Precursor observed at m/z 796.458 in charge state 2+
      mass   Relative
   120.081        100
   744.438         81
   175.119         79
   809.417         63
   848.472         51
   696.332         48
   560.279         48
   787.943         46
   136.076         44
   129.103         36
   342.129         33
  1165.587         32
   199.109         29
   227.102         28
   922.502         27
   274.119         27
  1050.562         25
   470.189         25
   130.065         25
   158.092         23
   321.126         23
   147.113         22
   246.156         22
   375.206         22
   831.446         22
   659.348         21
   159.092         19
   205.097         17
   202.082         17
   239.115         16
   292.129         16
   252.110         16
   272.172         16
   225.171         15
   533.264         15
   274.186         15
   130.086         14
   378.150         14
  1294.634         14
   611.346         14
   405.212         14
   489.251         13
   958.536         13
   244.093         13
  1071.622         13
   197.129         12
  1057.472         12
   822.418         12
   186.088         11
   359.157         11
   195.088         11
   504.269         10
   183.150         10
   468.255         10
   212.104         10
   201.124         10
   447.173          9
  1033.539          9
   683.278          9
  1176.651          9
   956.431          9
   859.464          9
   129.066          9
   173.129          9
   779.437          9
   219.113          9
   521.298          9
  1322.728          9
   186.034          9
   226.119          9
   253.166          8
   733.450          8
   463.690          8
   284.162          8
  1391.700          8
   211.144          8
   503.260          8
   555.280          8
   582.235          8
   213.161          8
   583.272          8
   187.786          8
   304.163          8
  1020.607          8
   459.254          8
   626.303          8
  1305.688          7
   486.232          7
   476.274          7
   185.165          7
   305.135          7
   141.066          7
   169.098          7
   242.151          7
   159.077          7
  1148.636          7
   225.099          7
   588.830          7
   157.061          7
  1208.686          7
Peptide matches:
#1 RLNHLVDSLQQLR 98%
Intensity explained: 24%
Backbone bonds with an ion: 9 of 12
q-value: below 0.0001
Residues whose order the peaks leave open: R1-L2, L9-Q10, Q11-L12
Peak assignments:
- 175.119: y1 +R
- 744.438: y6
- 859.464: y7 +D
- 958.536: y8 +V
- 1071.622: y9 +L
- 1208.686: y10 +H
- 1322.728: y11 +N
- 521.298: b4
- 733.450: b6 +LV
- 848.472: b7 +D
- 468.255: b8^2 +S
- 1176.651: b10 +LQ
- 588.830: b10^2
- 158.092: y1-NH3
- 1305.688: y11-NH3
- 253.166: b2-NH3
- 504.269: b4-NH3
- 831.446: b7-NH3
- 459.254: b8-H2O^2
- 787.943: p-NH3^2

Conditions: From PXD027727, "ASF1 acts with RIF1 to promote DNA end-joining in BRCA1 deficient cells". Derived from Homo sapiens. Recorded for this sample: strain: HEK293T; material: cells; genotype: overexpression of SFB-tagged ASF1A; treatment: bait: SFB-ASF1A; extract: tandem affinity purification. Digested with trypsin. MS/MS on Q Exactive HF, fragmentation by HCD.